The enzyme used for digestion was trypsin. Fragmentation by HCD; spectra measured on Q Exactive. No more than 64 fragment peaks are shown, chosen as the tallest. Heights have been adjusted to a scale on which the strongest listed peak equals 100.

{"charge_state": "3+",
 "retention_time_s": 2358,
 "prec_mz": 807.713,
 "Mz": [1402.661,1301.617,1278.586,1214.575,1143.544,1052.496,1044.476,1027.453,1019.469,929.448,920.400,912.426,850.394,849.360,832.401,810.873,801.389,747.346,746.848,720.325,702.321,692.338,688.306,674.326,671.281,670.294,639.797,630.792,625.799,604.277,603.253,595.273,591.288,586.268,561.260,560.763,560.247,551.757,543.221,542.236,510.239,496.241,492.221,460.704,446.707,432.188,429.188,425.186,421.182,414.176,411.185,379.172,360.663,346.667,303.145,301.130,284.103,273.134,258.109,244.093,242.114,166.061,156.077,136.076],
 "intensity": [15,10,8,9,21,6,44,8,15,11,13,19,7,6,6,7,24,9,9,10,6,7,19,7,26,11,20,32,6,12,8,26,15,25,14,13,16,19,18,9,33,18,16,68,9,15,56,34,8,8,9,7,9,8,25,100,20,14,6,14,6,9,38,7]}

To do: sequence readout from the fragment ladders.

Taking the precursor at m/z 807.713 with its charge of 3+, we get a neutral mass of 2420.117 Da.

Here is the y series, read from the C-terminus and starting from water plus a proton (19.018):
y1 156.077: +137.059 = H
y2 303.145: +147.068 = F
y3 432.188: +129.043 = E
y4 560.247: +128.059 = Q
y5 688.306: +128.059 = Q
y6 801.389: +113.083 = L/I
y7 929.448: +128.059 = Q
y8 1044.476: +115.028 = D
y9 1143.544: +99.068 = V
y10 1214.575: +71.031 = A
y11 1301.617: +87.042 = S
y12 1402.661: +101.044 = T
From the end of the y ladder to the whole peptide (MH+): 1018.46 = a stretch that the mass alone does not identify

Here is the b series, read from the N-terminus and starting from a proton (1.007):
b2 301.130: +300.123 = perhaps H + Y, or N + W (order unknown)
b3 429.188: +128.058 = Q
b(n) 720.325: +291.137 = perhaps Q + Y (order unknown)
b(n) 849.360: +129.035 = E
b(n) 920.400: +71.040 = A
b(n) 1019.469: +99.069 = V
b(n) 1278.586: +259.117 = perhaps C(+57.02) + V, or K + M, or M + Q (order unknown)

These steps get as far as [gap 300.123]Q[gap 291.137]EAVTSAVDQLQQEFH, leaving the gaps open. I and L are not distinguished.

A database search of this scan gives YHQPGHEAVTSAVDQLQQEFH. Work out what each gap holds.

YH accounts for the 300.123 gap (calc. 300.122).
PGH accounts for the 291.137 gap (calc. 291.133).
Calculated mass 2420.115 Da; observed 2420.117 Da.

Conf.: 99%
Peak annotations: 136.076 is imm. Y | 156.077 is y1 | 244.093 is internal DQ | 258.109 is internal QE | 273.134 is a2 | 301.130 is b2 | 303.145 is y2 | 360.663 is b6²⁺ | 414.176 is y3-H2O | 421.182 is internal PGHE | 425.186 is b7²⁺ | 429.188 is b3 | 432.188 is y3 | 460.704 is b8²⁺ | 492.221 is internal PGHEA | 510.239 is b9²⁺ | 542.236 is y4-H2O | 543.221 is y4-NH3 | 551.757 is b10-H2O²⁺ | 560.247 is y4 | 560.763 is b10²⁺ | 561.260 is b10²⁺ 13C | 591.288 is internal PGHEAV | 595.273 is b11-H2O²⁺ | 604.277 is b11²⁺ | 630.792 is b12-H2O²⁺ | 639.797 is b12²⁺ | 670.294 is y5-H2O | 671.281 is y5-NH3 | 688.306 is y5 | 720.325 is b6 | 746.848 is b14²⁺ | 747.346 is b14²⁺ 13C | 801.389 is y6 | 810.873 is b15²⁺ | 849.360 is b7 | 912.426 is y7-NH3 | 920.400 is b8 | 929.448 is y7 | 1019.469 is b9 | 1027.453 is y8-NH3 | 1044.476 is y8 | 1052.496 is y19-NH3²⁺ | 1143.544 is y9 | 1214.575 is y10 | 1278.586 is b12 | 1301.617 is y11 | 1402.661 is y12